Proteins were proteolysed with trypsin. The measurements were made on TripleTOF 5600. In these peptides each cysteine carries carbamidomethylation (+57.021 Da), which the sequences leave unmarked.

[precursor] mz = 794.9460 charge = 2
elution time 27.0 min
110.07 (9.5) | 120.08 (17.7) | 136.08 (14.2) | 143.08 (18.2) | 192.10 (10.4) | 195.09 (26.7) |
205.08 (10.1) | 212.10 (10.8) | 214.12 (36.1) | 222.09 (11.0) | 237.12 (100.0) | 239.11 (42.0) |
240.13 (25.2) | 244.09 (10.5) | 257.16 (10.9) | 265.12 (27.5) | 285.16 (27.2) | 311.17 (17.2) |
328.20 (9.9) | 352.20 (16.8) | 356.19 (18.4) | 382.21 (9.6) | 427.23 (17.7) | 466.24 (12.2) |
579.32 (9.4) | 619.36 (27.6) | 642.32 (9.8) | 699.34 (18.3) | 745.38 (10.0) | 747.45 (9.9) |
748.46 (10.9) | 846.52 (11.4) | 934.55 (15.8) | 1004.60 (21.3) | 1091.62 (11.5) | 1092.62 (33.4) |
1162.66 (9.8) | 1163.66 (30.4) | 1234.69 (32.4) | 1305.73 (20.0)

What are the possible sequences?
AAAAAAASASVKPIFSR, 99%

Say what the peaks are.
F immonium 120.08; b2 143.08; b3 214.12; a4 257.16; b4 285.16; a5 328.20; b5 356.19; b6 427.23; y5 619.36; y6 747.45; y7 846.52; y9 1004.60; y10 1091.62; y11 1162.66

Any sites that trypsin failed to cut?
No missed cleavages.

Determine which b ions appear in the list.
b2, b3, b4, b5 and b6.

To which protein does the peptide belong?
NADH dehydrogenase [ubiquinone] 1 alpha subcomplex subunit 6 (NDUFA6, G1T9F6), residues 34 to 50.